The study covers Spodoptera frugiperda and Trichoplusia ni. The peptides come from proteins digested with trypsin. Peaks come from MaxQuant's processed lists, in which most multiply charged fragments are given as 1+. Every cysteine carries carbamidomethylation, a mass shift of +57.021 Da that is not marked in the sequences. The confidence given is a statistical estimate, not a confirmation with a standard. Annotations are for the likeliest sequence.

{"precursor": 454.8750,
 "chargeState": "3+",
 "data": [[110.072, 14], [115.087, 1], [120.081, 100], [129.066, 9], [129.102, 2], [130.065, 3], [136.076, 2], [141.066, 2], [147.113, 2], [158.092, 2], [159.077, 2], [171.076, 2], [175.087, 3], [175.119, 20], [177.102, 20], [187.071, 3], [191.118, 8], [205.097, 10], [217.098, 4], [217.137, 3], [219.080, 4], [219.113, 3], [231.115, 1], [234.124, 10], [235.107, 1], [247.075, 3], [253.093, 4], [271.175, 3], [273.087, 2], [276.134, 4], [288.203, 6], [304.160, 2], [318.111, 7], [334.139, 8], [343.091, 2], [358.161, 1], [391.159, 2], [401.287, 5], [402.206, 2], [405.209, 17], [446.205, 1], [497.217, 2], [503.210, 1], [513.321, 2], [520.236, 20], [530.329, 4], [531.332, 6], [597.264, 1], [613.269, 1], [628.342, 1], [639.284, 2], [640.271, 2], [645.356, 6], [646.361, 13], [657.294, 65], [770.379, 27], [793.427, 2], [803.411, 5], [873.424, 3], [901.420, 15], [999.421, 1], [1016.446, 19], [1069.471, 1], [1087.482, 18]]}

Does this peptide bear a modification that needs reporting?
Negative.

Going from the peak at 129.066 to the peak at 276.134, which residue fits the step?
A residue mass of 147.068, that of phenylalanine (F), matches the observed gap of 147.068.

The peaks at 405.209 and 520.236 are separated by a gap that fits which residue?
That is a gap of 115.027, so it matches aspartate (D) (residue mass 115.027).

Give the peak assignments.
y1 = 175.119, y2 = 304.160, y3 = 405.209, y4 = 520.236, y5 = 657.294, y6 = 770.379, y7 = 901.420, y8 = 1016.446, y9 = 1087.482, b2 = 129.066, b3 = 276.134, y1-NH3 = 158.092, y4-NH3 = 503.210, y5-H2O = 639.284, y5-NH3 = 640.271, y8-NH3 = 999.421, y9-H2O = 1069.471, internal AD-CO = 159.077, internal GF-CO = 177.102, internal AD = 187.071, internal FA-CO = 191.118, internal GF = 205.097, internal DM-CO = 219.080, internal FA = 219.113, internal DM = 247.075, internal HD = 253.093, internal ADM = 318.111, internal FAD = 334.139, internal GFAD = 391.159, internal DMLH = 497.217, Imm-H = 110.072, Imm-F = 120.081

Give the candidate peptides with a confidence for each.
{"AGFADMLHDTER": "99%"}

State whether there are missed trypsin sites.
None.

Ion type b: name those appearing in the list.
b2 and b3.